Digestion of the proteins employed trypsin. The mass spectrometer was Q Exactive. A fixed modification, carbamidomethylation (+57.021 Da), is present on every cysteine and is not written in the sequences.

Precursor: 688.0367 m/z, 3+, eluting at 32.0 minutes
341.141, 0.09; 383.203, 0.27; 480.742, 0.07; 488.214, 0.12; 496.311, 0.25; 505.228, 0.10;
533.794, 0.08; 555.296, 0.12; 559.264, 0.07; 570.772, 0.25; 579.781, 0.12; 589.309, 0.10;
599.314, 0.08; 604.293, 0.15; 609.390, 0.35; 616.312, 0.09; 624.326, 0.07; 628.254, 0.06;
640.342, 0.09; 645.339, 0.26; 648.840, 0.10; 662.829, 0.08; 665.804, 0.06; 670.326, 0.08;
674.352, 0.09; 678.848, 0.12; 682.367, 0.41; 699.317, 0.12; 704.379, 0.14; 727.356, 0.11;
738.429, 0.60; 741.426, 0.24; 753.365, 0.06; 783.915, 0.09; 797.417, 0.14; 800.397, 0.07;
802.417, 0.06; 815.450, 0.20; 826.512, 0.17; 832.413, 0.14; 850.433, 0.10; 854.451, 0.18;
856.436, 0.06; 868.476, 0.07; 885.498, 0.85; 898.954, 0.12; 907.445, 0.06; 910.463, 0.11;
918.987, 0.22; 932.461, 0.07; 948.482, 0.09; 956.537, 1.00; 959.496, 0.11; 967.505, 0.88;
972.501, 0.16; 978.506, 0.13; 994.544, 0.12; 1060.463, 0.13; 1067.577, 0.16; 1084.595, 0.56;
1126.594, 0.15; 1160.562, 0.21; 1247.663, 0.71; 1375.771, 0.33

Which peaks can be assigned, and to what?
609.390 y5, 738.429 y6, 885.498 y7, 956.537 y8, 1084.595 y9, 1247.663 y10, 624.326 y10(2+), 1375.771 y11, 797.417 y13(2+), 854.451 y14(2+), 918.987 y15(2+), 967.505 y16(2+), 645.339 y16(3+), 616.312 b5, 815.450 b7, 978.506 b8, 589.309 b10(2+), 662.829 b11(2+), 727.356 b12(2+), 783.915 b13(2+), 868.476 y7-NH3, 1067.577 y9-NH3, 533.794 y9-H2O(2+), 910.463 y15-NH3(2+), 670.326 b6-NH3, 480.742 b8-H2O(2+), 1160.562 b10-NH3, 682.367 prec-NH3(3+), 488.214 PENF internal

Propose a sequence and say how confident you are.
KPENFAKYQAFELIHAR
Confidence: confident, 99%
Other possibilities: none